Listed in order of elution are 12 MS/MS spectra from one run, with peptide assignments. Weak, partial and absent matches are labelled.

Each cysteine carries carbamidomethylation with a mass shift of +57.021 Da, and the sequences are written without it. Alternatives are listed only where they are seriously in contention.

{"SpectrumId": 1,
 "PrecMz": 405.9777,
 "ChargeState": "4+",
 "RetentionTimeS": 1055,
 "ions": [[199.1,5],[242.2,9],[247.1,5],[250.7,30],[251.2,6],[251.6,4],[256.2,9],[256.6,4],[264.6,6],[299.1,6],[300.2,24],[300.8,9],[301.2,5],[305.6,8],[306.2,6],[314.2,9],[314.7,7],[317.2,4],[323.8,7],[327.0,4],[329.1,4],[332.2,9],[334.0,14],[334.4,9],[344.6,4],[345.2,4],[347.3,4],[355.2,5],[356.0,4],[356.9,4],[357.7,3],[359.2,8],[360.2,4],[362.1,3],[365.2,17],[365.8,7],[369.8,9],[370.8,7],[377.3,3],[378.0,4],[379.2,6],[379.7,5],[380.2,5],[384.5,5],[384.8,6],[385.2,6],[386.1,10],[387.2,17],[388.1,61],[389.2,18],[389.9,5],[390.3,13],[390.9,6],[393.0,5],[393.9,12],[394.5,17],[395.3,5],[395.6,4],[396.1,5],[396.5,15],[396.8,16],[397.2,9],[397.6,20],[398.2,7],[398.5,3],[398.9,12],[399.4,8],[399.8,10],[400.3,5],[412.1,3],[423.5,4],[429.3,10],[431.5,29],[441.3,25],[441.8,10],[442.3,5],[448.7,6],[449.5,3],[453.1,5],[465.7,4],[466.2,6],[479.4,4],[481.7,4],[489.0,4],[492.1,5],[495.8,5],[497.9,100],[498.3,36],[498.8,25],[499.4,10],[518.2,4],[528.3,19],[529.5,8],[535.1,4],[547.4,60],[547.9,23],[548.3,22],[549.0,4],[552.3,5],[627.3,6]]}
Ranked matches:
* GKDQVVILHHM[Oxidation]LSK	0.70
* something unlisted	0.30
Peaks accounted for: {"347.3": "y3 +LSK", "497.9": "y8^2+", "547.4": "y9^2+ +V", "429.3": "b4", "528.3": "b5 +V", "627.3": "b6 +V", "314.2": "b6^2+", "441.3": "y7^2+ or y11^3+", "529.5": "b5 M+1"}

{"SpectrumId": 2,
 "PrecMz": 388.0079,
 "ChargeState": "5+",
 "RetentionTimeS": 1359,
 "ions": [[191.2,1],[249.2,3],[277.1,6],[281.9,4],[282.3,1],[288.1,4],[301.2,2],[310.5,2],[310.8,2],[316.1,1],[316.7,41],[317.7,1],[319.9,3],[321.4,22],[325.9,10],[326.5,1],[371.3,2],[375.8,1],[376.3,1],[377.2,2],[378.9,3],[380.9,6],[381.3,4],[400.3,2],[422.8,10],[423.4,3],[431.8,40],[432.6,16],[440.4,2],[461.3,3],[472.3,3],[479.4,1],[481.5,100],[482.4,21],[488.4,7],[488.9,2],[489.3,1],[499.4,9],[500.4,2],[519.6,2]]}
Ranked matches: unknown

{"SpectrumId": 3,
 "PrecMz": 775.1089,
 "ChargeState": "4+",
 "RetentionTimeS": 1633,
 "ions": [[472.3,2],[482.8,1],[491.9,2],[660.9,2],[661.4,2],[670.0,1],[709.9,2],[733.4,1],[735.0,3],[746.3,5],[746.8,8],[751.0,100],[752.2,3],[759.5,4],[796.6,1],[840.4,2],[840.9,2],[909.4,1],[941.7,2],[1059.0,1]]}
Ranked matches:
* M[Oxidation]KDNEEREQSSDLTPSGDVS[Phospho]PVKPLSR	0.50
* M[Oxidation]KDNEEREQSSDLTPS[Phospho]GDVSPVKPLSR	0.30
* something unlisted	0.20
The site of the modification is ambiguous.
Peaks accounted for (top candidate): {"840.4": "b14^2+", "660.9": "y13-H3PO4^2+", "746.3": "b6-NH3", "751.0": "prec-H3PO4^4+"}

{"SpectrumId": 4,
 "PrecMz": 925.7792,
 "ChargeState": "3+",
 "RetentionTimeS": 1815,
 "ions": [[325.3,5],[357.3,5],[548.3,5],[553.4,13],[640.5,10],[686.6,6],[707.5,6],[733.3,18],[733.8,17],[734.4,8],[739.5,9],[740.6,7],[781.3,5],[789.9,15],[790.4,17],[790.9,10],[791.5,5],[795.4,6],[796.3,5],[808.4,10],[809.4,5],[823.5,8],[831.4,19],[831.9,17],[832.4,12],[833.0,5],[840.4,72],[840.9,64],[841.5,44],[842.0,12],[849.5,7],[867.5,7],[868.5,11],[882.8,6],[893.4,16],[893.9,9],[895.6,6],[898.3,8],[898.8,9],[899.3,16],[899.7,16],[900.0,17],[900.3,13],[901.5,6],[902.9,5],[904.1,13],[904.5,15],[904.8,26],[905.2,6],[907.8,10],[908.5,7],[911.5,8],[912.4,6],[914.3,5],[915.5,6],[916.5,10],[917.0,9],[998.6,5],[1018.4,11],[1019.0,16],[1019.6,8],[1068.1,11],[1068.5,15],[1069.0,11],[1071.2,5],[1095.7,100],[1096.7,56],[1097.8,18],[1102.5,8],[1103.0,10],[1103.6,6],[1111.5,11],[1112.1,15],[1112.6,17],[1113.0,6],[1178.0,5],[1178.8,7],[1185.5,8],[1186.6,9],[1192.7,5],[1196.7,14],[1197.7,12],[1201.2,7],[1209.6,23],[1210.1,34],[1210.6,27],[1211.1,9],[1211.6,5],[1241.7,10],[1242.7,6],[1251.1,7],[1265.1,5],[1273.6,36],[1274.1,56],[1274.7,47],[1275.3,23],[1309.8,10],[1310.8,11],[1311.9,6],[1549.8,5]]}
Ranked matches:
* MCKRNEFESVLALVAYYQMEHR selected as M+1	0.40
* something unlisted	0.60
Peaks accounted for: {"1196.7": "y9", "1309.8": "y10 +L", "840.4": "y14^2+", "904.8": "y15^2+ +E", "1178.0": "y19^2+", "1095.7": "b8", "733.3": "b12^2+", "789.9": "b13^2+ +L", "1096.7": "b8 M+1", "1197.7": "y9 M+1"}

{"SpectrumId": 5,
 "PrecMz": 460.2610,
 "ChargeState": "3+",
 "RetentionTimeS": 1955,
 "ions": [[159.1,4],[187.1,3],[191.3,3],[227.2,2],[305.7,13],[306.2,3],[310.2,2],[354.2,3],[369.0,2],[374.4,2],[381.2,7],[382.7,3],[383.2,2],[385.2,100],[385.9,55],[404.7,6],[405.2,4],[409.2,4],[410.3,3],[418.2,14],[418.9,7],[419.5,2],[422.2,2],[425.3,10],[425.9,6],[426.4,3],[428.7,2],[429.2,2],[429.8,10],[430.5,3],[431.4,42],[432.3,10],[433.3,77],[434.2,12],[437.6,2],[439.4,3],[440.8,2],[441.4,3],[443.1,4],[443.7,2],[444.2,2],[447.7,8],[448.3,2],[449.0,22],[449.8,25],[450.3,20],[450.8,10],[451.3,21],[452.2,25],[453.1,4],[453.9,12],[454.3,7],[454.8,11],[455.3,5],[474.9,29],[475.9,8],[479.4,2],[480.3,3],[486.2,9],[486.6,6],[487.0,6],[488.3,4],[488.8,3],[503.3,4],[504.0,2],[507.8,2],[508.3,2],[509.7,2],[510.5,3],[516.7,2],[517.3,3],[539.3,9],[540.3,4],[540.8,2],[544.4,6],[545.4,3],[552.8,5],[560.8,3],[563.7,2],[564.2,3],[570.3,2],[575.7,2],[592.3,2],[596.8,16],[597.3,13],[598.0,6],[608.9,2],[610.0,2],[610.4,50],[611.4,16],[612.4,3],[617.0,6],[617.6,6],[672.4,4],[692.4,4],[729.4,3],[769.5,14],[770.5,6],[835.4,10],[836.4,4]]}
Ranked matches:
* PLGAEAAPGALGQVK	0.90
Mods: none
Molecular formula: C61H103N17O19
Backbone bonds with an ion: 6 of 14
Cleavage: one end was not made by the enzyme
Residues whose order the peaks leave open: P1-A6, G9-A10, Q13-K15
Peaks accounted for: {"374.4": "y3 +QVK", "431.4": "y4 +G", "544.4": "y5 +L", "672.4": "y7 +GA", "769.5": "y8 +P", "385.2": "y8^2+", "539.3": "b6", "610.4": "b7 +A", "305.7": "b7^2+", "835.4": "b10 +PGA", "418.2": "b10^2+", "474.9": "b11^2+ +L", "450.3": "b5-H2O", "432.3": "y4 M+1", "540.3": "b6 M+1", "545.4": "y5 M+1", "611.4": "b7 M+1", "770.5": "y8 M+1", "836.4": "b10 M+1"}

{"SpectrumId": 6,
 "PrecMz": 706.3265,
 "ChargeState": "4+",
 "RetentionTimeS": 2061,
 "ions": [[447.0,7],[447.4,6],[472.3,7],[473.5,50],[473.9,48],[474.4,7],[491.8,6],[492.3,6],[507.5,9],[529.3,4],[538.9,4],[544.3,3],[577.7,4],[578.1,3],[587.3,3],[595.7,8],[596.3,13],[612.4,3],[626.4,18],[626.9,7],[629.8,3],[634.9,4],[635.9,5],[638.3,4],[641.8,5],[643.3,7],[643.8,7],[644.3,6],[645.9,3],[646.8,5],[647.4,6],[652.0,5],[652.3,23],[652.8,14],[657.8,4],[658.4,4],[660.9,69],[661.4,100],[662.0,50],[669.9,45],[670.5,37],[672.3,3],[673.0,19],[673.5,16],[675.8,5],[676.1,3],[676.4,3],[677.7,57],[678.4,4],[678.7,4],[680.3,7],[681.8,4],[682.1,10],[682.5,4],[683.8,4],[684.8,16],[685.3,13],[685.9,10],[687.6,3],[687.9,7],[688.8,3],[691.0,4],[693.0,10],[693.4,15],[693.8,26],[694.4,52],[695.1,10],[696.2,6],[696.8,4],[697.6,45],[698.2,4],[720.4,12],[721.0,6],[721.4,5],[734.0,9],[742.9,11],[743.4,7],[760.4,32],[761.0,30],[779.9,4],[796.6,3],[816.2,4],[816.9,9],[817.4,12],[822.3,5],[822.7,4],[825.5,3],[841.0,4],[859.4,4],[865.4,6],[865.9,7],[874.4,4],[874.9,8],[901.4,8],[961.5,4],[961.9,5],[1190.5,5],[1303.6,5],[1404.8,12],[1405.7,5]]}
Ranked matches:
* DNEEREQSSDLT[Phospho]PSGDVSPVKPLSR	0.45
* DNEEREQSSDLTPS[Phospho]GDVSPVKPLSR	0.40
* DNEEREQSSDLTPSGDVS[Phospho]PVKPLSR	0.10
The site of the modification is ambiguous.
Peaks accounted for (top candidate): {"472.3": "y4", "796.6": "y7 +PVK", "669.9": "y13^2+", "760.4": "y14^2+ +T[Phospho]", "507.5": "y14^3+", "874.9": "y16^2+ +DL", "901.4": "b7", "1190.5": "b10 +SSD", "1303.6": "b11 +L", "652.3": "b11^2+", "626.4": "b5-H2O", "693.8": "b12-H3PO4^2+", "734.0": "b12-H2O^2+", "816.9": "y15^2+ or b22^3+", "682.1": "prec-H3PO4^4+"}

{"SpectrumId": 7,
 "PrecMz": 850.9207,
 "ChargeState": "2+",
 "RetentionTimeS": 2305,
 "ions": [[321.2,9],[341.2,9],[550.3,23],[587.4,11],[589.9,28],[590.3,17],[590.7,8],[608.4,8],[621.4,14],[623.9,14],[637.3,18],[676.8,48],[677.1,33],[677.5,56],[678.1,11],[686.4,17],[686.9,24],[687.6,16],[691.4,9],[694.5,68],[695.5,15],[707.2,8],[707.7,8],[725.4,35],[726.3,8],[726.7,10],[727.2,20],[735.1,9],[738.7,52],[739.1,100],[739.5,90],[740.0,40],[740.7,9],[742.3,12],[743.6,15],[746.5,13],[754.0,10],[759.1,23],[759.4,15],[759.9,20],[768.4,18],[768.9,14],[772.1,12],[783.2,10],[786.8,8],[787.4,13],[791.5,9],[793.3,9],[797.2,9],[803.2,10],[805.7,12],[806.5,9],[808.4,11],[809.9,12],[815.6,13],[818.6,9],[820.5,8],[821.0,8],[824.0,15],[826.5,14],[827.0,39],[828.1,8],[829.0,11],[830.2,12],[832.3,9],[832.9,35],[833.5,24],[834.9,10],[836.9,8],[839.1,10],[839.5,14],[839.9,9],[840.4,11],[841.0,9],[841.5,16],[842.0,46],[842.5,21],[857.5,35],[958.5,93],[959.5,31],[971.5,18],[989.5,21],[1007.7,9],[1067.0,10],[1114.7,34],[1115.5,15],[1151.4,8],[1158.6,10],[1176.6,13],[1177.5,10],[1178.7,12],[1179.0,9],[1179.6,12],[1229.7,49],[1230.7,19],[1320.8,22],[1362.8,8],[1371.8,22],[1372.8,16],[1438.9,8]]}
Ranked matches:
* ASVTIDGVTYGSGTASSK	0.99
Mods: none
Molecular formula: C71H117N19O29
Backbone bonds with an ion: 10 of 17
Cleavage: one end was not made by the enzyme
Residues whose order the peaks leave open: V3-I5, G7-V8, G13-A15, S16-K18
Peaks accounted for: {"321.2": "y3 +SSK", "550.3": "y6 +GTA", "637.3": "y7 +S", "694.5": "y8 +G", "857.5": "y9 +Y", "958.5": "y10 +T", "1114.7": "y12 +GV", "1229.7": "y13 +D", "772.1": "y16^2+ +VTI", "815.6": "y17^2+ +S", "587.4": "b6", "743.6": "b8 +GV", "1007.7": "b10 +TY", "839.5": "y9-H2O", "341.2": "b4-H2O", "725.4": "b8-H2O", "826.5": "b9-H2O", "1362.8": "b15-H2O", "842.0": "prec-H2O^2+", "695.5": "y8 M+1", "726.3": "b8-H2O M+1", "959.5": "y10 M+1", "1230.7": "y13 M+1"}

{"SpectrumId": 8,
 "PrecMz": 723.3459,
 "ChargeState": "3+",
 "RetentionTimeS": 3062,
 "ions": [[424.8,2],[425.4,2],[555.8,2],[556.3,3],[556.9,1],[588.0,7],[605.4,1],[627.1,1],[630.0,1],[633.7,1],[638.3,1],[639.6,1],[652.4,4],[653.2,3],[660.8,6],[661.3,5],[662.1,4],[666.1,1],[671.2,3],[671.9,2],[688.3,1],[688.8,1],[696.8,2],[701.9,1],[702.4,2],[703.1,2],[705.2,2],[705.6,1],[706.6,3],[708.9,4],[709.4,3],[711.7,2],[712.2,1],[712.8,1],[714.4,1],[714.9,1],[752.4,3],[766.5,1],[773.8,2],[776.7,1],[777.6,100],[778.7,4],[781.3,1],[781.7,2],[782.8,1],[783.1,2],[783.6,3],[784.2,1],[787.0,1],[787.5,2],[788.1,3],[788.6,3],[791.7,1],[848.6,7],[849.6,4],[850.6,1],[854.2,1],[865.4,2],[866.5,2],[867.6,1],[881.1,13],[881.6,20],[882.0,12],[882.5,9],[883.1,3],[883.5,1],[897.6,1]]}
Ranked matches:
* GRPPTEPLPDGWIM[Oxidation]TFHNS	0.65
* something unlisted	0.35
Peaks accounted for: {"752.4": "y6", "660.8": "y11^2+", "881.1": "y15^2+", "848.6": "b8", "849.6": "b8 M+1"}

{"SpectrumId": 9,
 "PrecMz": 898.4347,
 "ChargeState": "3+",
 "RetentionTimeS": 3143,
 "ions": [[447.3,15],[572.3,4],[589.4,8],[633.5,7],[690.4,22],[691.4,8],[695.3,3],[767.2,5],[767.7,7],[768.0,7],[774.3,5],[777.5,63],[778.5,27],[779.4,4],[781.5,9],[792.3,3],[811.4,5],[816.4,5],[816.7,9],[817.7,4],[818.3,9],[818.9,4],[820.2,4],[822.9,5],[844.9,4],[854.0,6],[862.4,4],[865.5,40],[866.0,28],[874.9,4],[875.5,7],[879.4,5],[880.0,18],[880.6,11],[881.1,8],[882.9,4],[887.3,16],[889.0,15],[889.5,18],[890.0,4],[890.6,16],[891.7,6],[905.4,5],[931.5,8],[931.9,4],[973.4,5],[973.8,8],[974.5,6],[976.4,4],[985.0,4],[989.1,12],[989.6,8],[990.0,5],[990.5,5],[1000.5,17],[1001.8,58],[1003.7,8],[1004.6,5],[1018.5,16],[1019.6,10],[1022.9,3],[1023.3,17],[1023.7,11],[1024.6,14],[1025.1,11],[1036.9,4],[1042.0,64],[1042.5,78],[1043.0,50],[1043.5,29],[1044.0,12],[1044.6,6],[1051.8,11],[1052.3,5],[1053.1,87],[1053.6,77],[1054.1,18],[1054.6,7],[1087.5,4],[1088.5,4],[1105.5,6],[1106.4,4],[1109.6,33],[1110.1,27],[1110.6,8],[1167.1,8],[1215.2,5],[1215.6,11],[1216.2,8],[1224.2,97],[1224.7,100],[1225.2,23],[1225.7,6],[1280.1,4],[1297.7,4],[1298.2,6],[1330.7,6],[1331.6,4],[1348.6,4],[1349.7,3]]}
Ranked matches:
* VFNN[Deamidated]IGADLLTGSESENKEDGLQNK	0.45
* VFNNIGADLLTGSESEN[Deamidated]KEDGLQNK	0.20
* VFN[Deamidated]NIGADLLTGSESENKEDGLQNK	0.20
* VFNNIGADLLTGSESENKEDGLQN[Deamidated]K	0.05
The site of the modification is ambiguous.
Peaks accounted for (top candidate): {"931.5": "y8", "768.0": "y14^2+", "818.3": "y15^2+ +T", "874.9": "y16^2+ +L", "989.1": "y18^2+ +DL", "1053.1": "y20^2+ +GA", "1109.6": "y21^2+ +I", "1167.1": "y22^2+ +N[Deamidated]", "1224.2": "y23^2+ +N", "816.7": "y23^3+", "1297.7": "y24^2+ +F", "865.5": "y24^3+", "589.4": "b5", "572.3": "b5-NH3"}

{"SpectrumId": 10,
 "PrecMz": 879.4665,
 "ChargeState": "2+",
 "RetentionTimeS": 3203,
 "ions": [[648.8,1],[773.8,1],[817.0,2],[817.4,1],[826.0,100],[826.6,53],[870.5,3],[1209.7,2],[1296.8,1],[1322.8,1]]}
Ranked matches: no peptide assigned

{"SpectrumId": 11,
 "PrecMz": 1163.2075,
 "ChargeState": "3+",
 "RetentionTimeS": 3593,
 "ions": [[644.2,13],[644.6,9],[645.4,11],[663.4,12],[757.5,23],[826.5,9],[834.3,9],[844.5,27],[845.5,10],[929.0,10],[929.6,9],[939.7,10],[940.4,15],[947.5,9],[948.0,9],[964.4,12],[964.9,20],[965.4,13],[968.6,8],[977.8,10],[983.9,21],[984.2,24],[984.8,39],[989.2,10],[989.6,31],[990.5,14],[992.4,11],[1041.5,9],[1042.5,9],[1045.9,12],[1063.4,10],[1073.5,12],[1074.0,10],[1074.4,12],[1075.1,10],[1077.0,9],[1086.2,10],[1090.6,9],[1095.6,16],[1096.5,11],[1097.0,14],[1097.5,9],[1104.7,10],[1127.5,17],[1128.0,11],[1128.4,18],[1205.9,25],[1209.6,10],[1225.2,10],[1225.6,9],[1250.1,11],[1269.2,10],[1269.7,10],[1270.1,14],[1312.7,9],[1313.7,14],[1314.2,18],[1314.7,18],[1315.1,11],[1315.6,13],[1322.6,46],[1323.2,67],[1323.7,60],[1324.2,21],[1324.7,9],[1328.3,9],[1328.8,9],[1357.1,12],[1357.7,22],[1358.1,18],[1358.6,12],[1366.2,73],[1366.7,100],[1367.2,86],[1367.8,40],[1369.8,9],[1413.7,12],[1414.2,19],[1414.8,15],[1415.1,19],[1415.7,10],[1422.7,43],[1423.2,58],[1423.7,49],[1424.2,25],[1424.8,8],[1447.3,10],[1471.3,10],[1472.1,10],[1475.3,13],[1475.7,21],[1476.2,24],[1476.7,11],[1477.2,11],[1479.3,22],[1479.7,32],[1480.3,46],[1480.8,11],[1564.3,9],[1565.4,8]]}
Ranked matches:
* AECGLLLSP[Oxidation]VSGDVHACPFGGSVGDGVGIGGESADK	0.20
* AECGLLLSPVSGDVH[Oxidation]ACPFGGSVGDGVGIGGESADK	0.15
* something unlisted	0.65
The site of the modification is ambiguous.
Peaks accounted for (top candidate): {"663.4": "y7", "989.6": "y11", "1104.7": "y12 +D", "1322.6": "y28^2+", "1366.2": "y29^2+ +S", "1422.7": "y30^2+ +L", "1479.3": "y31^2+ +L", "1564.3": "y33^2+ +GL", "757.5": "b7", "844.5": "b8 +S", "1414.8": "b14", "1042.5": "b20^2+", "1250.1": "b25^2+", "1328.3": "b27^2+ +GV", "826.5": "b8-H2O", "845.5": "b8 M+1", "990.5": "y11 M+1"}

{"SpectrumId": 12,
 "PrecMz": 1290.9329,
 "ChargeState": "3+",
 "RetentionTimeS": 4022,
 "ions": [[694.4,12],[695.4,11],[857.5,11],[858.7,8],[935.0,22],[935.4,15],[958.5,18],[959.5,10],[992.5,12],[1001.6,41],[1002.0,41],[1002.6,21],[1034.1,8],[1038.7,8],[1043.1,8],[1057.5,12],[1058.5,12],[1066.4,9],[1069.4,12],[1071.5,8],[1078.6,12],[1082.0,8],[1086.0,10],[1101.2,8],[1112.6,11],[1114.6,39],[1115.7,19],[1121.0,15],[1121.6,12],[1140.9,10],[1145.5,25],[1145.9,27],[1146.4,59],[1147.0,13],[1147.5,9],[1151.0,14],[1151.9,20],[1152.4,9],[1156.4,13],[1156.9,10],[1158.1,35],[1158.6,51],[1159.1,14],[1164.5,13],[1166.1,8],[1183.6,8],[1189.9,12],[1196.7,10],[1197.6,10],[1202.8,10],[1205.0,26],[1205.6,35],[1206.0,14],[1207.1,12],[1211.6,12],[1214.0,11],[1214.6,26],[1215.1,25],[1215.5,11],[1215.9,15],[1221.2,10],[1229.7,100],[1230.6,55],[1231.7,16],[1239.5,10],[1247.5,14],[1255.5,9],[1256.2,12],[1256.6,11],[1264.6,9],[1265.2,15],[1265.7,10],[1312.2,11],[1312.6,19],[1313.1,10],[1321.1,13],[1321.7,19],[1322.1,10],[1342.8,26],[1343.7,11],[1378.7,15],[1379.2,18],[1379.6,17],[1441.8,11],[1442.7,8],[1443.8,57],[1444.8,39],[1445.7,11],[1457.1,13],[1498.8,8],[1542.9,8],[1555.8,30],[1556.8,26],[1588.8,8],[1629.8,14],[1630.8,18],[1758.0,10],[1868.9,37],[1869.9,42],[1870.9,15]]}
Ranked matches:
* VRPVYNFFECEN[Deamidated]PSEPFGASVTIDGVTYGSGTASSK	0.50
* VRPVYNFFECENPSEPFGASVTIDGVTYGSGTASSK selected as M+1	0.15
* VRPVYN[Deamidated]FFECENPSEPFGASVTIDGVTYGSGTASSK	0.15
* something unlisted	0.20
Peaks accounted for (top candidate): {"694.4": "y8", "857.5": "y9 +Y", "958.5": "y10 +T", "1114.6": "y12 +GV", "1229.7": "y13 +D", "1342.8": "y14 +I", "1443.8": "y15 +T", "1542.9": "y16 +V", "1629.8": "y17 +S", "1758.0": "y19 +GA", "1001.6": "y21^2+ +PF", "1158.1": "y24^2+ +PSE", "1312.6": "b10", "1441.8": "b11 +E", "1086.0": "b18^2+", "1121.6": "b19^2+ +A", "1214.6": "b21^2+ +SV", "1265.2": "b22^2+ +T", "1321.7": "b23^2+ +I", "1379.2": "b24^2+ +D", "1588.8": "b28^2+", "1211.6": "y13-H2O", "1205.6": "b21-H2O^2+", "1057.5": "y11 or b17^2+", "959.5": "y10 M+1", "1115.7": "y12 M+1", "1230.6": "y13 M+1", "1343.7": "y14 M+1", "1442.7": "b11 M+1", "1444.8": "y15 M+1", "1630.8": "y17 M+1"}

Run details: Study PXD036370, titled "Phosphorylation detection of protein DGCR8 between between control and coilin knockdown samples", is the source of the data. Source organism: Homo sapiens. The study identifies and quantifies phosphorylated peptides of the protein DGCR8 in control cells and in cells with coilin knocked down. DGCR8 was isolated as a band on an SDS-PAGE gel, digested in the gel and analysed by LC-MS/MS. There is one run per condition. Sample details: material: DGCR8 protein gel band; genotype: control; extract: in-gel tryptic digest. The peptides result from digestion with trypsin. The instrument was Orbitrap Fusion, and the fragmentation method was CID. Expect fragment mass errors of up to 0.5 m/z.